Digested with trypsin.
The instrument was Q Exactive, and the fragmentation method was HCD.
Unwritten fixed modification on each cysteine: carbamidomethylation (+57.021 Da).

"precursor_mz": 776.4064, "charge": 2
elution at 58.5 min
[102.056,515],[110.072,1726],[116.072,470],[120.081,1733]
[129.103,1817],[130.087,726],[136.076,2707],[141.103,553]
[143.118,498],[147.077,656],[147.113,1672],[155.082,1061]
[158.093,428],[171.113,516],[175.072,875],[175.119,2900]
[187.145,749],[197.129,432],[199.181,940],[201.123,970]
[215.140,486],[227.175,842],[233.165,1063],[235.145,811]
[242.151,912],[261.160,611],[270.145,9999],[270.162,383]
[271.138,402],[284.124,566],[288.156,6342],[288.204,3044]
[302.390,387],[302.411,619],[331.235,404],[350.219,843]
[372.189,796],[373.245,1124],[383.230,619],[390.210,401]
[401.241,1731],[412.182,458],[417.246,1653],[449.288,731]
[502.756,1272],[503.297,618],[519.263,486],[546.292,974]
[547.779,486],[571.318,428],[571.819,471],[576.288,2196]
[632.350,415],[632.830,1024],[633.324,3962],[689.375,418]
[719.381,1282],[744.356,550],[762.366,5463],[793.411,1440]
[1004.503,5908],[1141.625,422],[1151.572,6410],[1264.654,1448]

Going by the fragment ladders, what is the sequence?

The precursor's neutral mass is 1550.798 Da, given m/z 776.4064 and charge 2+.

The y-ion series, read from the C-terminus, with a start of 19.018 (water plus a proton):
y1 175.119: +156.101 = R
y2 288.204: +113.085 = L/I
y3 417.246: +129.042 = E
y4 546.292: +129.046 = E
y5 633.324: +87.032 = S
y6 762.366: +129.042 = E
y(n) 1004.503: +242.137 = a gap consistent with E + L/I, or K + N
y(n) 1151.572: +147.069 = F
y(n) 1264.654: +113.082 = L/I
Going from the last y ion to the whole peptide (MH+): 287.15 = a gap consistent with M + R

b-ion series, N-terminus onward, starting at 1.007 (a proton):
b2 175.072: +174.065 = a mass that would fit S + S
b3 288.156: +113.084 = L/I
b4 401.241: +113.085 = L/I

Partial sequence: [174.065 Da]LLF[242.137 Da]ESEELR. Read L as L or I.

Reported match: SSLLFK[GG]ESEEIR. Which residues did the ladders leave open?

SS accounts for the 174.065 gap (calc. 174.064).
K[GG] accounts for the 242.137 gap (calc. 242.138).
Calculated mass 1550.794 Da; observed 1550.798 Da.

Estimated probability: 99%
Interpreted peaks:
b3-H2O: 270.15
y8: 1151.57
b3: 288.16
y7: 1004.50
y6: 762.37
y5: 633.32
y2: 288.20
y1: 175.12
y8++: 576.29
Imm-F: 120.08
b4: 401.24
y3: 417.25
y9: 1264.65
y7++: 502.76
a4: 373.25
int. LF-CO: 233.17
y9++: 632.83
y4: 546.29
int. SL: 201.12
int. LL-CO: 199.18
b2: 175.07
int. LL: 227.18
int. K[GG]E: 372.19
a2: 147.08
b4-H2O: 383.23
int. LFK[GG]: 503.30
int. LF: 261.16
y6-H2O: 744.36
Imm-E: 102.06
y1-NH3: 158.09
y10++: 689.38